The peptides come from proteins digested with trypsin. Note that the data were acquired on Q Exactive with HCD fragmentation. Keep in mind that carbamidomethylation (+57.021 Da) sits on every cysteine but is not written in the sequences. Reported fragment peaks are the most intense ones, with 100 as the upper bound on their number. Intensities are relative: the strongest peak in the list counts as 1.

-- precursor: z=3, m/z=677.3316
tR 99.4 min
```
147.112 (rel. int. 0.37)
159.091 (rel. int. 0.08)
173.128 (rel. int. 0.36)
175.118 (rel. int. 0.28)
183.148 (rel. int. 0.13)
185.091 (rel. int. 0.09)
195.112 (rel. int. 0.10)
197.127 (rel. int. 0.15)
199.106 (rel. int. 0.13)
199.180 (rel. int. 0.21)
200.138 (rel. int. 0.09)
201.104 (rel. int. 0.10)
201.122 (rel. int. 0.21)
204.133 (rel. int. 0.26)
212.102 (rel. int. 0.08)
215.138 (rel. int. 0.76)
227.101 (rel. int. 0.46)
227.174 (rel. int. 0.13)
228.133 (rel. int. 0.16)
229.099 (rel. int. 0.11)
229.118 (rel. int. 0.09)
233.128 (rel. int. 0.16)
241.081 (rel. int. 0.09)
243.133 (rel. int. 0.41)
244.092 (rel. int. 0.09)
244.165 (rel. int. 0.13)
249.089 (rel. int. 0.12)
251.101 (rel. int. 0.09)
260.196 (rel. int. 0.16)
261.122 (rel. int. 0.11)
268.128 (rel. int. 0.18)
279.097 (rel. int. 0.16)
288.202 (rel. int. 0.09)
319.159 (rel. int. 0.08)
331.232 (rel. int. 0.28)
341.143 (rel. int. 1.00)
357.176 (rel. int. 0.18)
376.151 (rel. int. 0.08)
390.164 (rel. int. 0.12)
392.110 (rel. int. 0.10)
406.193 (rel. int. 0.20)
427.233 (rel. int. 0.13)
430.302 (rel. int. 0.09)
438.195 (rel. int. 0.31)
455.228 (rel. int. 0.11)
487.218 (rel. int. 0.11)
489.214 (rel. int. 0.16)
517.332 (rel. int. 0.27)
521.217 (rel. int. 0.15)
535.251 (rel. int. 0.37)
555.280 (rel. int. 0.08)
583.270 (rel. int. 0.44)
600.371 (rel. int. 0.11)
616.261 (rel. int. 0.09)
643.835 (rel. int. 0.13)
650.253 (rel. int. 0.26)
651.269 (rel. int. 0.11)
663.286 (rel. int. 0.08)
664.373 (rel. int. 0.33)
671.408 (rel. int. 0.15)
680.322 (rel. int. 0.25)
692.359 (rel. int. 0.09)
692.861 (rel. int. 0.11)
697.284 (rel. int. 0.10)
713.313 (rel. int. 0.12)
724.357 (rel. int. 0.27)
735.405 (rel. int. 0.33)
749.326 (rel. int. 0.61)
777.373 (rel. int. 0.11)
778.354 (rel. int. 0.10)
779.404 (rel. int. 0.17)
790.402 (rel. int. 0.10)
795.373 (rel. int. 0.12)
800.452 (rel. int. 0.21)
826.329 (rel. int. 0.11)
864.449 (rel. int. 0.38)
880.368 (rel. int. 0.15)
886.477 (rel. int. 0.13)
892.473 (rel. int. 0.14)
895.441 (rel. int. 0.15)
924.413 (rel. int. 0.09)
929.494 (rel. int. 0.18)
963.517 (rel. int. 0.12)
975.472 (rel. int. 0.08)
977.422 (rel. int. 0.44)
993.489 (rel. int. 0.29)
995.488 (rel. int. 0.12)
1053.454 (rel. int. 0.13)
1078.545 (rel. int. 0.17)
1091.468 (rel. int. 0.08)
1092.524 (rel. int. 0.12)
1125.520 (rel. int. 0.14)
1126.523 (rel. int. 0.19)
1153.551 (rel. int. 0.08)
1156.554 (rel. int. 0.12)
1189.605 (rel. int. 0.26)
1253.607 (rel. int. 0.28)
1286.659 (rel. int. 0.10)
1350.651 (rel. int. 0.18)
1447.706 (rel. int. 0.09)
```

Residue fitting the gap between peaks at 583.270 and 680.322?
The observed gap, 97.052, agrees with the residue mass of proline (P), 97.053.

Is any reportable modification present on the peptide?
Yes. The peptide carries the following: oxidation on M13.

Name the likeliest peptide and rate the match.
LEPENPPPYEEAM(+15.99)SVALK, probability 99%

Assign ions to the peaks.
y1 147.11, y2 260.20, y3 331.23, y4 430.30, y5 517.33, y6 664.37, y7 735.41, y8 864.45, y9 993.49, y10 1156.55, y11 1253.61, y12 1350.65, y13 1447.71, y13++ 724.36, b2 243.13, b5 583.27, b6 680.32, b7 777.37, y6-CH4SO 600.37, y7-CH4SO 671.41, y8-CH4SO 800.45, y9-CH4SO 929.49, y9-H2O 975.47, y11-CH4SO 1189.61, y12-CH4SO 1286.66, y13-CH4SO++ 692.36, a2 215.14, PEN internal 341.14, PYE internal 390.16, PENP internal 438.20, PPPY internal 455.23, PPYE internal 487.22, PENPP internal 535.25, PPYEE internal 616.26, PPPYEE internal 713.31, y13-CH4SO++ 13C 692.86
Further peaks fit a co-eluting peptide: YDATM(+15.99)VEINPMVEDSDGK [z=3] - y2 204.13, b2 279.10, y3 319.16, y4 406.19, y5 521.22, b6 697.28, y7 749.33, b7 826.33, y8 880.37, y9 977.42, b9 1053.45, y10 1091.47